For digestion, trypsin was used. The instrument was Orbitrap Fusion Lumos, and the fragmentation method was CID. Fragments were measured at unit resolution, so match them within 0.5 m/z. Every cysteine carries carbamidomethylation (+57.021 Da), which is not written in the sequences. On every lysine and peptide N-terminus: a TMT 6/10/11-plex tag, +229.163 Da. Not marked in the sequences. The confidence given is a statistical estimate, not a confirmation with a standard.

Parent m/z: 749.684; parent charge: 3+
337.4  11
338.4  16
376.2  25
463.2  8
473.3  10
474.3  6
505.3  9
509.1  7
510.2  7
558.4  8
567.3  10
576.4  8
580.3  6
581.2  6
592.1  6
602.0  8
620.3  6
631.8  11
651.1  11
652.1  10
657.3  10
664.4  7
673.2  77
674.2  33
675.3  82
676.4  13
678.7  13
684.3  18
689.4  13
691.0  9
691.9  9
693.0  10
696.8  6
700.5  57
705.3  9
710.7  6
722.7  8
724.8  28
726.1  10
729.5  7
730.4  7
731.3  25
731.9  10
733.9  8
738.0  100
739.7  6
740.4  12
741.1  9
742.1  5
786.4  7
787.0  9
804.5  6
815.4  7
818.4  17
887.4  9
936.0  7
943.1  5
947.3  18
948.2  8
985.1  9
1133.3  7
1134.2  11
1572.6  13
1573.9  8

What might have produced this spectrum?
SDLEICADEFPGSSATYR [very strong, 99%]

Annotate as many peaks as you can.
510.2 [y_4]; 567.3 [b_8++]; 580.3 [y_5-NH3]; 631.8 [b_9++]; 651.1 [y_12++]; 684.3 [y_6]; 705.3 [b_10++]; 731.3 [y_13++]; 741.1 [y_7]; 742.1 [y_7 M+1]; 947.3 [b_6]; 948.2 [b_6 M+1]; 1133.3 [b_8]

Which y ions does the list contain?
y4, y6, y7, y12 and y13.

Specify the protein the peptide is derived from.
tRNA N(3)-cytidine methyltransferase METTL2A (METTL2A, Q96IZ6), residues 166 to 183 (shared; other genes: 1).

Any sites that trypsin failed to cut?
Count: 0.